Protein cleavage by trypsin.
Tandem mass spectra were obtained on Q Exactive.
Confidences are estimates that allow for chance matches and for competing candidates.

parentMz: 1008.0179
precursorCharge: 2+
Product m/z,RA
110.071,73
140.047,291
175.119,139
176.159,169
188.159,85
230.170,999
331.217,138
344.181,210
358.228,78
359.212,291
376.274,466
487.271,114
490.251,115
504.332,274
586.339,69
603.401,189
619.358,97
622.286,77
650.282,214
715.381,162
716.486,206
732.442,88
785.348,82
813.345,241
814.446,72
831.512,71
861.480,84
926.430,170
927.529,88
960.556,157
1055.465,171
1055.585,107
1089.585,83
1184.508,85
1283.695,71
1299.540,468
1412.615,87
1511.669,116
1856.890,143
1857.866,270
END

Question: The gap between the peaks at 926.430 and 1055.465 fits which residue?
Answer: Subtraction gives 129.035, which matches the residue mass of glutamate (E) (129.043).

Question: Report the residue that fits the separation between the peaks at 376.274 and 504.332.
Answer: The gap comes to 128.058. The residue that fits is glutamine (Q), residue mass 128.059.

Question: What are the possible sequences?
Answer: (+229.16)-EMC(+57.02)YLEEDIVQK(+229.16) - 99%

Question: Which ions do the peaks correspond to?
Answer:
376.274  y1 +K(+229.16)
504.332  y2 +Q
603.401  y3 +V
716.486  y4 +I
831.512  y5 +D
960.556  y6 +E
1089.585  y7 +E
359.212  b1 +(+229.16)-E
490.251  b2 +M
650.282  b3 +C(+57.02)
813.345  b4 +Y
926.430  b5 +L
1055.465  b6 +E
1184.508  b7 +E
1299.540  b8 +D
1412.615  b9 +I
331.217  a1
622.286  a3
785.348  a4
230.170  cleaved tag

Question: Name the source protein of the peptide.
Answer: SSD domain-containing protein (NEMVEDRAFT_v1g94637, A7RVB1), residues 19 to 30.

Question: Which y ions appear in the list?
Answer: y1, y2, y3, y4, y5, y6 and y7.

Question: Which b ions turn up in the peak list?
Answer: b1, b2, b3, b4, b5, b6, b7, b8 and b9.